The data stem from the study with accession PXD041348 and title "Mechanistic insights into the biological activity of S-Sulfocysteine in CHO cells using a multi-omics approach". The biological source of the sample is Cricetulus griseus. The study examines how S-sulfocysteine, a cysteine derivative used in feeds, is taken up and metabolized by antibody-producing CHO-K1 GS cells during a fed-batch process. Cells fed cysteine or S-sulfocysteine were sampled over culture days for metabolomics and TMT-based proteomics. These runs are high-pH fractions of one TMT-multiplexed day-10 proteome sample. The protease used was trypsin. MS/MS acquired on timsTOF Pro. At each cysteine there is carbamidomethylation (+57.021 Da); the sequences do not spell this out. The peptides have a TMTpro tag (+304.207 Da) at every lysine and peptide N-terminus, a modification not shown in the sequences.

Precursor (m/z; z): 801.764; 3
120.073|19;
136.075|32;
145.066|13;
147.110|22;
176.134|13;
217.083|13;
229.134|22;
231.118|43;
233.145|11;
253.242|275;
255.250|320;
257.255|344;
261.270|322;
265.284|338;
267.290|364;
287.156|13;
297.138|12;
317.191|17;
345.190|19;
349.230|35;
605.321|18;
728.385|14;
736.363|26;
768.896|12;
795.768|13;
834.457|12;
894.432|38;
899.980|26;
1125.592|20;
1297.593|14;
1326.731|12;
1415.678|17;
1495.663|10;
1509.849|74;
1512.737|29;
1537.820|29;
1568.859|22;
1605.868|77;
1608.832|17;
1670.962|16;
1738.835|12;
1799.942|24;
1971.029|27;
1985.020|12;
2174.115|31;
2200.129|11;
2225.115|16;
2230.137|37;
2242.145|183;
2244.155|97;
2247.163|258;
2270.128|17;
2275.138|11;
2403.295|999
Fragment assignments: y8 = 894.43, y9 = 1326.73, y10^2 = 728.39, y11 = 1568.86, y12^2 = 834.46, y13^2 = 899.98, y15 = 1971.03, b3 = 605.32, b4 = 736.36, b8 = 1509.85, y2-NH3 = 229.13, prec-H2O^3 = 795.77, prec = 2403.30, imm(Y) = 136.08
Peptide call: QGDMVLEKPYSEATAR
Probability: 0.90
Calculated mass: 2402.2761 Da; Intensity explained: 30%; Bonds covered: 7 of 15; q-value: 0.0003; Measured neutral mass: 2402.270 Da; Order not fixed by the main ion series: G2-D3, P9-R16